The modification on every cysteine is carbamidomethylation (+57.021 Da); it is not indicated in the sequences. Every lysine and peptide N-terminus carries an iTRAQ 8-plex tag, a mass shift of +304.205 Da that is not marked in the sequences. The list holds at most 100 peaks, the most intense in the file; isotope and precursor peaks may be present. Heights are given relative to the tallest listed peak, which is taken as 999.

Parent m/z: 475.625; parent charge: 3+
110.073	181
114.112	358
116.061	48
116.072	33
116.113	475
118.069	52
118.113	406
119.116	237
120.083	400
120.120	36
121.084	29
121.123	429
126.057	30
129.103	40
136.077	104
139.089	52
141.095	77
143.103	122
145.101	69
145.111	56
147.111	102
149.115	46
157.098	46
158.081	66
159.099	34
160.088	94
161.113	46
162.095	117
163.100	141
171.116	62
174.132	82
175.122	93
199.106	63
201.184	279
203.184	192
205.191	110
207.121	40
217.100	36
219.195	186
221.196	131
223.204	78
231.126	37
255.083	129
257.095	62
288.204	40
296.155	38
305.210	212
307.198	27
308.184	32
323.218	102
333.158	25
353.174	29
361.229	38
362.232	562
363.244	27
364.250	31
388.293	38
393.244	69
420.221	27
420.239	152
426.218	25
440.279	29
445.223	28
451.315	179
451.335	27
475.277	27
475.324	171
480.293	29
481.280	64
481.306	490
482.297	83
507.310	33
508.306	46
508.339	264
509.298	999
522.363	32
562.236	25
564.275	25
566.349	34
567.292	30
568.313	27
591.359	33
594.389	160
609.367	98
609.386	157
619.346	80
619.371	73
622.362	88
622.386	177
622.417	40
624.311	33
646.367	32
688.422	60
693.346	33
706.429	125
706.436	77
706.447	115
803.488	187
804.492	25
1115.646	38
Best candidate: GFIPPTGK, 99%
PTMs: only the fixed ones
Chemical formula: C53[13C]14H109N15[15N]2O16
Backbone bonds with an ion: 7 of 7
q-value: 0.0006
Observed mass: 1423.853 Da
Order not fixed by the main ion series: none
Explained peaks: 451.315: y1, 508.339: y2, 609.386: y3, 706.436: y4, 803.488: y5, 362.232: b1, 509.298: b2, 622.386: b3, 688.422: y4-H2O, 393.244: y5-H2O++, 481.306: a2, 594.389: a3, 305.210: whole tag, 114.112: reporter, 116.113: reporter, 118.113: reporter, 119.116: reporter, 120.120: reporter, 804.492: y5 13C

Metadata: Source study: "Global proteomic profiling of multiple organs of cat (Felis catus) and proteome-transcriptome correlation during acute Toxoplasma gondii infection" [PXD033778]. In terms of species, the sample is from Felis catus. Sample conditions: time: 7 days post-infection. Protease used: trypsin. Acquired on TripleTOF 5600.